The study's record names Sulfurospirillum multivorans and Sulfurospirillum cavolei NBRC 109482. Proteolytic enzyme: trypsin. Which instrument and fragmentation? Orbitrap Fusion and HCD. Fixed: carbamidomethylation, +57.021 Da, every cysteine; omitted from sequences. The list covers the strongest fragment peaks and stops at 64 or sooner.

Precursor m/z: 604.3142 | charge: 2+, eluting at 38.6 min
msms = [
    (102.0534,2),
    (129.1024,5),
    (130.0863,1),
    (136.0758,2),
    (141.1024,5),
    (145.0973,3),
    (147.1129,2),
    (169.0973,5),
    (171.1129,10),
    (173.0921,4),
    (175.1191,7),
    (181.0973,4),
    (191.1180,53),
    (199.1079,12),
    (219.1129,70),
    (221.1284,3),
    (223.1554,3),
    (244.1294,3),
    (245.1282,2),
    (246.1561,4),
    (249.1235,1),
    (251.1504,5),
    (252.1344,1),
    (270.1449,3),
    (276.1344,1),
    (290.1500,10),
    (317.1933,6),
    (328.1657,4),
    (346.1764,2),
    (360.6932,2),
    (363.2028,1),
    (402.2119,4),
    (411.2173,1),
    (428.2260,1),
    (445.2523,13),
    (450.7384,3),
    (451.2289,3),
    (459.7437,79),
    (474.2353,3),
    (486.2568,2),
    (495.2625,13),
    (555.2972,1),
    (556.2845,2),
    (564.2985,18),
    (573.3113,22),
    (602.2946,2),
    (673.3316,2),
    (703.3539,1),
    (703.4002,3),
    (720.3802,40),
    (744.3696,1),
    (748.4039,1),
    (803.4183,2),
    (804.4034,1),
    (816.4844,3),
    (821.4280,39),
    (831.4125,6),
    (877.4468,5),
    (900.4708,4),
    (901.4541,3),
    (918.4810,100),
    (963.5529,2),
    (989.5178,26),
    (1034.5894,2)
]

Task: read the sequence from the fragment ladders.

With m/z 604.3142 and charge 2+, the precursor has a neutral mass of 1206.614 Da.

y ladder (C-terminus first), start = water + proton (19.018):
y1 175.1191: +156.1013 = R
y2 246.1561: +71.0370 = A
y3 317.1933: +71.0372 = A
y4 445.2523: +128.0590 = Q
y5 573.3113: +128.0590 = Q
y6 720.3802: +147.0689 = F
y7 821.4280: +101.0478 = T
y8 918.4810: +97.0530 = P
y9 989.5178: +71.0368 = A
Gap between the last y ion and the whole peptide (MH+): 218.10 = a mass that would fit A + F

For the b series, read from the N-terminus and start from a proton (1.007):
b2 219.1129: +218.1056 = a mass that would fit A + F
b3 290.1500: +71.0371 = A

Partial sequence: <gap 218.1056>APTFQQAAR.

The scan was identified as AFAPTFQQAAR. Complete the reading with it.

AF accounts for the 218.1056 gap (calc. 218.106).
Total: 1206.615 Da calculated, 1206.614 Da from the precursor.

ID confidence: 0.99
Peak identities:
ion	m/z
y1	175.1191
y2	246.1561
y3	317.1933
y4	445.2523
y5	573.3113
y6	720.3802
y6 2+	360.6932
y7	821.4280
y7 2+	411.2173
y8	918.4810
y8 2+	459.7437
y9	989.5178
y9 2+	495.2625
b2	219.1129
b3	290.1500
y4-NH3	428.2260
y5-NH3	556.2845
y6-NH3	703.3539
y7-H2O	803.4183
y7-NH3	804.4034
y7-H2O 2+	402.2119
y8-H2O	900.4708
y8-NH3	901.4541
y8-H2O 2+	450.7384
y8-NH3 2+	451.2289
y9-H2O 2+	486.2568
a2	191.1180
internal AP-CO	141.1024
internal AP	169.0973
internal PT-CO	171.1129
internal PT-H2O	181.0973
internal PT	199.1079
internal TF-CO	221.1284
internal TF	249.1235
internal APT-H2O	252.1344
internal APT	270.1449
internal FQ	276.1344
internal PTF-H2O	328.1657
internal PTF	346.1764
internal PTFQ	474.2353
internal PTFQQ	602.2946
internal PTFQQA	673.3316
Apparently also in the isolation window: TAAFLADELKK, 2+, precursor 603.84. Ions: y1 147.1129, b2 173.0921, b3 244.1294, y6 703.4002, y7 816.4844, y8 963.5529, y9 1034.5894